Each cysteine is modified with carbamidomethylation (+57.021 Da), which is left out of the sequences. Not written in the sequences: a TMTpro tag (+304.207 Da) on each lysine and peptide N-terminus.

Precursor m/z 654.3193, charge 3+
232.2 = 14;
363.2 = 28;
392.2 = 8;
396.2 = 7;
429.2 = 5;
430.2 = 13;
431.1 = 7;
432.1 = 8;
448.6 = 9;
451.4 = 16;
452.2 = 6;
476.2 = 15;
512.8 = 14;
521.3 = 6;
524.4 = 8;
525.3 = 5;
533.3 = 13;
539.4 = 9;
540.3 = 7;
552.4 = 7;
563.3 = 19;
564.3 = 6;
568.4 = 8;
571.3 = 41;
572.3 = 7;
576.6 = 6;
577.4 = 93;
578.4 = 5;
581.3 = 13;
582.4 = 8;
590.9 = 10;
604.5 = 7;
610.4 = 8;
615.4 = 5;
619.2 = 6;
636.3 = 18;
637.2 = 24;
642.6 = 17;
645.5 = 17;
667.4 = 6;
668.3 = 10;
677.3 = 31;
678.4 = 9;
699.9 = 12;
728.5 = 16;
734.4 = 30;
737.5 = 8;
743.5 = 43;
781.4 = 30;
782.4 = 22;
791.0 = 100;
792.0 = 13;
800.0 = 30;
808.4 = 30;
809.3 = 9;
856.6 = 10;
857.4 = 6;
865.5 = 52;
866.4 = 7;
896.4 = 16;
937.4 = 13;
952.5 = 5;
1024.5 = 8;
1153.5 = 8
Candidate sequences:
1. FESLDQEMNSLMGR [99%]
PTMs: only the fixed ones; Calculated mass: 1959.9355 Da; Mass error: +0.3 ppm; Intensity explained: 63%; Bond coverage: 11 of 13; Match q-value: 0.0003
Labelled peaks: 232.2 y2 +GR, 363.2 y3 +M, 476.2 y4 +L, 677.3 y6 +NS, 808.4 y7 +M, 937.4 y8 +E, 533.3 y9(2+) +Q, 590.9 y10(2+) +D, 581.3 b2 +FE, 668.3 b3 +S, 781.4 b4 +L, 896.4 b5 +D, 1024.5 b6 +Q, 1153.5 b7 +E, 577.4 b7(2+), 699.9 b9(2+) +MN, 743.5 b10(2+) +S, 800.0 b11(2+) +L, 865.5 b12(2+) +M, 524.4 y9-H2O(2+), 568.4 b7-H2O(2+), 734.4 b10-H2O(2+), 791.0 b11-H2O(2+), 856.6 b12-H2O(2+), 563.3 y5 or b2-H2O, 678.4 y6 iso1, 809.3 y7 iso1

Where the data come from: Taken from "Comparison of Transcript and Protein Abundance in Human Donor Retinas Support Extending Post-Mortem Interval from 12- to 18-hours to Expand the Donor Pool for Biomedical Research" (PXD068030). The sample was sourced from Homo sapiens. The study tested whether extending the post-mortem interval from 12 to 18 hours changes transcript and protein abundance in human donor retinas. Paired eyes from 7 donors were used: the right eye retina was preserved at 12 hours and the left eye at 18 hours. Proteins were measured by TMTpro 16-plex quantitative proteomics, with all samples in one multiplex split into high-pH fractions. Peptides were generated by digestion with trypsin. Instrument and fragmentation method: Orbitrap Eclipse, CID. Expect fragment mass errors of up to 0.5 m/z.